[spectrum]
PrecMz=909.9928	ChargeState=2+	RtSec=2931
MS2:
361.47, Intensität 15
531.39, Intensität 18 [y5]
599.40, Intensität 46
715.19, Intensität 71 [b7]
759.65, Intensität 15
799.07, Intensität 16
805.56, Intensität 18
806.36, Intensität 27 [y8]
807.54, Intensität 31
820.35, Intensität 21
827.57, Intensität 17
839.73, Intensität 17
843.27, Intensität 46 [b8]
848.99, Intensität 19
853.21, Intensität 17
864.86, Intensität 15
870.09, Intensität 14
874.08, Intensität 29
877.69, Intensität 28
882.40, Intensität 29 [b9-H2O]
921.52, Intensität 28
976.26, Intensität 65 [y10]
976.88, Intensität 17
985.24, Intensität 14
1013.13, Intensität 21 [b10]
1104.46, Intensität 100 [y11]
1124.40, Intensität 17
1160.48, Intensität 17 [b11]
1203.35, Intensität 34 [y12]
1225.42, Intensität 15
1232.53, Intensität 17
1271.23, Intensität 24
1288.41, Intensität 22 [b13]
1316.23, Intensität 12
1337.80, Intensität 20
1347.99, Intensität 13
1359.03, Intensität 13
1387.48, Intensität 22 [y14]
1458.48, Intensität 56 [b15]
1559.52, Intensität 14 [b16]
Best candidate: [+57.0215]-STGEALVQGLM[+15.9949]GAAVTLK (0.75); or none of these (0.25)
Neutral mass: 1817.971 Da

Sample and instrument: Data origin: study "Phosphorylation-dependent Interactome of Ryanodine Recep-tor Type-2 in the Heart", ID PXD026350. Source species: Mus musculus. Experimental condition: material: heart ventricle lysate. Proteins were proteolysed with trypsin. Run on LTQ Orbitrap Discovery, fragmented with CID. Fragment m/z values are accurate only to about 0.5.